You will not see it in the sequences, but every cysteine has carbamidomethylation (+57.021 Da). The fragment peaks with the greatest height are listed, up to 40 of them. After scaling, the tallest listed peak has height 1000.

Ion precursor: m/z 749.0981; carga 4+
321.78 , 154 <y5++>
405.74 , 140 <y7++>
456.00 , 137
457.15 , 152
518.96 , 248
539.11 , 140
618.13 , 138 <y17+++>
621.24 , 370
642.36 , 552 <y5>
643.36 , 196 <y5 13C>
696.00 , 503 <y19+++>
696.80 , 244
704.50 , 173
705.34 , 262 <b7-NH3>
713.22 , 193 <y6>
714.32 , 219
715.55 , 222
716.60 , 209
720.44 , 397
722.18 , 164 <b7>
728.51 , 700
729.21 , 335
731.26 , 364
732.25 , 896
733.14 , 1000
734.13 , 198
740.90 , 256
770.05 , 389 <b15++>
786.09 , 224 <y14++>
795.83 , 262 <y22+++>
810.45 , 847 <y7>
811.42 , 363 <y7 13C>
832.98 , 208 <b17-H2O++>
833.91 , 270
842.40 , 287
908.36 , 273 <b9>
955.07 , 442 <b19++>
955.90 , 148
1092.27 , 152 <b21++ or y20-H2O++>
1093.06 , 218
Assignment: N(+0.98)GADHLLADAYSGHDGSPEM(+15.99)QPAPQNKR
Probability correct: 0.65
Also possible: NGADHLLADAYSGHDGSPEM(+15.99)QPAPQNKR via the M+1 peak, 0.10; something else, 0.25

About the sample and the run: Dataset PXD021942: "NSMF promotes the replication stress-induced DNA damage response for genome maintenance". The sample is from Homo sapiens. FLAG-M2 immunoprecipitation of SFB-NSMF from HEK293T lysates, SDS-PAGE, Coomassie staining, in-gel tryptic digestion; nanoLC C18 (EASY-nLC 1200) with data-dependent acquisition on an Orbitrap Fusion Lumos. The proteins had been digested by trypsin. Instrument = Orbitrap Fusion Lumos; fragmentation = CID. Fragment m/z values are accurate only to about 0.5.